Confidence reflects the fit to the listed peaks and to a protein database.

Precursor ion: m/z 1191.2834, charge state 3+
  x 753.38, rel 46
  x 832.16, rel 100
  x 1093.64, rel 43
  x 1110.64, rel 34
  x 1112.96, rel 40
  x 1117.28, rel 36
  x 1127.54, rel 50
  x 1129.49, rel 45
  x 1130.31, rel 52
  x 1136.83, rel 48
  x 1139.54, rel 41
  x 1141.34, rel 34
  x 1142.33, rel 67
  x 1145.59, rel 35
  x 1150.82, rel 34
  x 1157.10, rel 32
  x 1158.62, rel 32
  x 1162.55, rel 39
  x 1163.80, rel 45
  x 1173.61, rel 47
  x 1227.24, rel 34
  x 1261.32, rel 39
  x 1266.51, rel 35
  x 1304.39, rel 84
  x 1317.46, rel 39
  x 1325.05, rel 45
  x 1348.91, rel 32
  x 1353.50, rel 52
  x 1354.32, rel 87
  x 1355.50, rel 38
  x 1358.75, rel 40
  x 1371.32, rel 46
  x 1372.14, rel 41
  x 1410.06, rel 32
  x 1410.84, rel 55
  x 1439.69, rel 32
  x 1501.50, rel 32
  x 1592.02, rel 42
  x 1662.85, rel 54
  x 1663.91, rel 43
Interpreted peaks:
y7 753.38
y13 1348.91
b11 1662.85
b16^2 1112.96
b20^2 1304.39
b25^2 1592.02
b11 M+1 1663.91
Best hit: [TMTpro]-M[Oxidation]TQIMFETFNVPAMYVAIQAVLSLYASGR
ID confidence: 30%
Runners-up: [TMTpro]-MTQIM[Oxidation]FETFNVPAMYVAIQAVLSLYASGR (25%)
Localization is not certain.
Precursor neutral mass: 3570.828 Da

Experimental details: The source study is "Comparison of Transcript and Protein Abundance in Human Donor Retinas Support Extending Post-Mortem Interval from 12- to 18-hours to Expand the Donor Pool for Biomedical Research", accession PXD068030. Source species: Homo sapiens. Recorded for this sample: material: retina (macular punch inferior to fovea); mixed in multiplex: post-mortem interval 12 h and 18 h, 7 donors; fraction: high pH fraction 17% acetonitrile. Cleaved with trypsin. Data were collected with CID fragmentation on Orbitrap Eclipse. Expect fragment mass errors of up to 0.5 m/z.